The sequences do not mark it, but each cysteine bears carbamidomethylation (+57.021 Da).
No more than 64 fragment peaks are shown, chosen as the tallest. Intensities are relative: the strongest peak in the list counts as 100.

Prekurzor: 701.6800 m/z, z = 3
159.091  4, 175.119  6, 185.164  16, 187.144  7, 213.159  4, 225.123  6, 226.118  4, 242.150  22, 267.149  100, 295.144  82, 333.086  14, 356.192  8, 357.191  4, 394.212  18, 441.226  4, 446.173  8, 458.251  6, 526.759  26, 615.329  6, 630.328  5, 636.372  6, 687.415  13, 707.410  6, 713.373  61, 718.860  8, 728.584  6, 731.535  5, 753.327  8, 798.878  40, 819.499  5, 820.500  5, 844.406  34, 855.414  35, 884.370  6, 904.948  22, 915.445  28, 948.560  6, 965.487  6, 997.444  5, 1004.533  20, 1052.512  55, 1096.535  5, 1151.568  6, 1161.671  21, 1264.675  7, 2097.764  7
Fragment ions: imm(W) 159.091 | y1 175.119 | internal VL-CO 185.164 | internal VL 213.159 | a2 267.149 | b2 295.144 | internal CGD 333.086 | y6++ 357.191 | b3 394.212 | y3-NH3 441.226 | internal LCGD 446.173 | y3 458.251 | y9++ 526.759 | y6 713.373 | y13++ 718.860 | y14++ 798.878 | y7 844.406 | y15++ 855.414 | y16++ 904.948 | y8 915.445 | y9 1052.512 | y10 1151.568 | y11 1264.675
Shortlist:
1. FFVLCGDLVHAMPGTPWR [0.99]
PTMs: only the fixed ones; Elemental formula: C98H143N25O23S2; Calculated monoisotopic mass: 2102.0230 Da; Error: -2.3 ppm; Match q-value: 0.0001; Organism: Mus musculus; Order taken from the database: G6-D7, P13-T15, P16-W17

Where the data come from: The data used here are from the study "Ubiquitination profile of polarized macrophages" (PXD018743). Sampled organism(s): Mus musculus. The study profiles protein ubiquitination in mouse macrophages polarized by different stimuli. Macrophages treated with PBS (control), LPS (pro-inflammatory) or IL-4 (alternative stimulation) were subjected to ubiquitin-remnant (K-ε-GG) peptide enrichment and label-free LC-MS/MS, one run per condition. Protein digestion was performed with trypsin. Spectra were acquired by HCD fragmentation; the instrument was Q Exactive.